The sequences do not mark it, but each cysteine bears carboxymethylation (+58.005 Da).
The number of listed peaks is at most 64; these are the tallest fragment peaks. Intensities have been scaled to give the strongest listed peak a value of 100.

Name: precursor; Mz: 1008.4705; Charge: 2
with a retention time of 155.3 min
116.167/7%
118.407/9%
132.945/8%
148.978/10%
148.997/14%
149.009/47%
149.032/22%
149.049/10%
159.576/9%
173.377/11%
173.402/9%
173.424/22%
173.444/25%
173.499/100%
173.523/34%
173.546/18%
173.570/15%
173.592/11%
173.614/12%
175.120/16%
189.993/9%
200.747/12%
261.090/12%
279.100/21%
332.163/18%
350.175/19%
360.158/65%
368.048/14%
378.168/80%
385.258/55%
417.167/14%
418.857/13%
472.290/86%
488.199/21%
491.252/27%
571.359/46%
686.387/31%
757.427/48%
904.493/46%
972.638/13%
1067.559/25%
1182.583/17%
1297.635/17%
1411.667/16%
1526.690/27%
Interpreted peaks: y1 at 175.120; y3 at 385.258; y4 at 472.290; y5 at 571.359; y6 at 686.387; y7 at 757.427; y8 at 904.493; y9 at 1067.559; y10 at 1182.583; y12 at 1411.667; b2 at 279.100; b3 at 378.168; b4 at 491.252; b2-H2O at 261.090; b3-H2O at 360.158; a3 at 350.175
Assignment: [Formyl]-YSVLNNDDYFADVSPLR [0.85]
Error: -0.4 ppm; Explained intensity: 53%; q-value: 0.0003; Protein: Lysine-rich nucleolar protein 1 (KNOP1, Q1ED39); Stretches of unproven order: Y1-S2, N6-D7, P15-L16

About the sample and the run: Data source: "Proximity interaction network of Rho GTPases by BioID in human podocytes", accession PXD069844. The material is from Homo sapiens. The sample: material: immortalized podocytes, streptavidin pulldown; treatment: BioID bait Rac1; genotype: wild type. Digestion: trypsin. Data were collected on Orbitrap Fusion.